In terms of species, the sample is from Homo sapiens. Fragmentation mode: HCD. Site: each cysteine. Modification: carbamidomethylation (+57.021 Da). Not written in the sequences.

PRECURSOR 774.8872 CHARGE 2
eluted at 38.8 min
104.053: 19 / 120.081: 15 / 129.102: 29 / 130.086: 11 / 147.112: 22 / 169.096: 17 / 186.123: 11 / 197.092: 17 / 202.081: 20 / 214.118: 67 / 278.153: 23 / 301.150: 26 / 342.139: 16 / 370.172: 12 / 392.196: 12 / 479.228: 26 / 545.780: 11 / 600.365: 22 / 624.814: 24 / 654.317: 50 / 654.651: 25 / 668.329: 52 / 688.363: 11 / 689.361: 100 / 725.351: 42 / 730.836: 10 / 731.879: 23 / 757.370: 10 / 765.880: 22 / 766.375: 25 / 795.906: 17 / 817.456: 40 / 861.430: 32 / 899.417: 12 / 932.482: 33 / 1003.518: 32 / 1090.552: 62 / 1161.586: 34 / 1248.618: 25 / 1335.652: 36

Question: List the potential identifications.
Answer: VNSSASADKPLSNMK (prob. 99%)

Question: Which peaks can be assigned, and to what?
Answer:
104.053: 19 [M immonium] / 120.081: 15 [?] / 129.102: 29 [y1-H2O] / 130.086: 11 [y1-NH3] / 147.112: 22 [y1] / 169.096: 17 [?] / 186.123: 11 [a2] / 197.092: 17 [b2-NH3] / 202.081: 20 [int. NS] / 214.118: 67 [b2] / 278.153: 23 [y2] / 301.150: 26 [b3] / 342.139: 16 [?] / 370.172: 12 [b4-H2O] / 392.196: 12 [y3] / 479.228: 26 [y4] / 545.780: 11 [y10++] / 600.365: 22 [?] / 624.814: 24 [y12++] / 654.317: 50 [?] / 654.651: 25 [?] / 668.329: 52 [y13++] / 688.363: 11 [?] / 689.361: 100 [y6] / 725.351: 42 [y14++] / 730.836: 10 [?] / 731.879: 23 [?] / 757.370: 10 [?] / 765.880: 22 [p-H2O++] / 766.375: 25 [p-NH3++] / 795.906: 17 [?] / 817.456: 40 [y7] / 861.430: 32 [?] / 899.417: 12 [?] / 932.482: 33 [y8] / 1003.518: 32 [y9] / 1090.552: 62 [y10] / 1161.586: 34 [y11] / 1248.618: 25 [y12] / 1335.652: 36 [y13]

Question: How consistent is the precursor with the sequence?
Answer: Using the theoretical m/z of 774.8880, one obtains an error of -1.0 ppm.

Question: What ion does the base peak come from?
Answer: Identity of m/z 689.361: y6 - the last 6 residues (PLSNMK), charge 1+.